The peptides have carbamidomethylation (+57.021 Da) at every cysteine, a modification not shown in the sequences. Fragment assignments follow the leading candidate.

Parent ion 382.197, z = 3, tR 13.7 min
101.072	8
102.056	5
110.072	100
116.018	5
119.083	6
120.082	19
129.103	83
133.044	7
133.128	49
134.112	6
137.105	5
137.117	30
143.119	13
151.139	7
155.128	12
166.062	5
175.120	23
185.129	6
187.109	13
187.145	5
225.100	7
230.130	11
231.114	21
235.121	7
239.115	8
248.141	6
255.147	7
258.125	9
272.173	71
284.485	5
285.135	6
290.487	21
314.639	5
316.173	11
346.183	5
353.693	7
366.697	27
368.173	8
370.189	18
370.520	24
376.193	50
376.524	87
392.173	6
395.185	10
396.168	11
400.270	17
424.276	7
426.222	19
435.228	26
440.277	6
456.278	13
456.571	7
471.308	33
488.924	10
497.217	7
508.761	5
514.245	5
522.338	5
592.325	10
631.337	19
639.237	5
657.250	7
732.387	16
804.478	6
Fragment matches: 101.072 [a1]; 110.072 [H immonium]; 120.082 [F immonium]; 133.044 [C(cam) immonium]; 175.120 [y1]; 239.115 [internal HT]; 248.141 [a2]; 255.147 [y2-NH3]; 258.125 [b2-H2O]; 272.173 [y2]; 285.135 [internal FH]; 290.487 [y7^3+]; 316.173 [y5^2+]; 366.697 [y6^2+]; 376.193 [parent-H2O^3+]; 376.524 [parent-NH3^3+]; 395.185 [b3-H2O]; 396.168 [b3-NH3]; 400.270 [y3]; 426.222 [y7-H2O^2+]; 435.228 [y7^2+]; 471.308 [y4]; 497.217 [b4-NH3]; 508.761 [y8^2+]; 514.245 [b4]; 631.337 [y5]; 657.250 [b5-NH3]; 732.387 [y6]
Top candidate: QFHTCAKPR - 0.99
PTMs: only the fixed ones
Elemental formula: C49H77N17O13S
Monoisotopic mass: 1143.5607 Da
Bond coverage: 8 of 8
Protein match: DNA topoisomerase 3-alpha (TOP3A, Q13472)
Location: 918-926
Precursor neutral mass: 1143.569 Da
Stretches of unproven order: none

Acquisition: Sampled organism(s): Homo sapiens. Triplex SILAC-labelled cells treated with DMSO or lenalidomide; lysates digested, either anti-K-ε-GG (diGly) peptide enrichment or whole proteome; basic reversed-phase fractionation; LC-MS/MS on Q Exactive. Recorded for this sample: extract: whole proteome; method: triplex SILAC (light/medium/heavy), basic reversed-phase fractionation, Q Exactive; silac mix: light DMSO, medium lenalidomide 1 uM, heavy lenalidomide 10 uM; fraction: 17. Enzyme: trypsin. Fragmentation | HCD.